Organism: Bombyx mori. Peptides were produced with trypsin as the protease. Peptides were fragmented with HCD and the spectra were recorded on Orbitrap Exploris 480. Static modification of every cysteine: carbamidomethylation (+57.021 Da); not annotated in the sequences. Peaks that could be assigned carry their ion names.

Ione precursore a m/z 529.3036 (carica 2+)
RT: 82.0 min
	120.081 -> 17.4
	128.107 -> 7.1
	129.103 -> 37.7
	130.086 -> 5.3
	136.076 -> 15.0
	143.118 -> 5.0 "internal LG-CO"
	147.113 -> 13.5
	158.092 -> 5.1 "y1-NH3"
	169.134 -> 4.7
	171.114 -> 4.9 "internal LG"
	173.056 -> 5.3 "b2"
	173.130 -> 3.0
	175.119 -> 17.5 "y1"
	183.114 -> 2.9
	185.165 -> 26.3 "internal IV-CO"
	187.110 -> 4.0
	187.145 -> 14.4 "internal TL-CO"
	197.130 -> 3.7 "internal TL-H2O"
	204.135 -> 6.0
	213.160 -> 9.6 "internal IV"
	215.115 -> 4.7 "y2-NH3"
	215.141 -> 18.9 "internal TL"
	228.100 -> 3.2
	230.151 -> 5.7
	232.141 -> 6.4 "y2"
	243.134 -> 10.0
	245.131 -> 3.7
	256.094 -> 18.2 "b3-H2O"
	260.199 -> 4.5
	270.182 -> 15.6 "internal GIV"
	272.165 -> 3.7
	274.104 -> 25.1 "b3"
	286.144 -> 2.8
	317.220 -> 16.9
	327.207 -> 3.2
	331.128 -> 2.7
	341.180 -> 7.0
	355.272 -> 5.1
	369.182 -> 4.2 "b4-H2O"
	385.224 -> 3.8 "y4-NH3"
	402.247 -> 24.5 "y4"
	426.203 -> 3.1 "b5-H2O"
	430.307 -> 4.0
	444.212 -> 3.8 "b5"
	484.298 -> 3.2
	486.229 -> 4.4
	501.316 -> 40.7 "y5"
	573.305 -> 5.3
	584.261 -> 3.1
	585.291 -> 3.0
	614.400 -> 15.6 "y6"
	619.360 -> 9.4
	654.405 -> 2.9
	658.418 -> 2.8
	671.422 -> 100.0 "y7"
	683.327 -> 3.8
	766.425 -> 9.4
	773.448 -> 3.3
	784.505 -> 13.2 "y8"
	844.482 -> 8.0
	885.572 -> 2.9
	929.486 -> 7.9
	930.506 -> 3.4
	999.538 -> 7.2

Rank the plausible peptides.
GDTLGIVGLGR
How sure: 99%
Apparently also in the isolation window: LELTKPEDIEVLGK (3+), giving 147.113 -> y1, 204.135 -> y2, 243.134 -> b2, 317.220 -> y3, 658.418 -> y6, 773.448 -> y7, 999.538 -> y9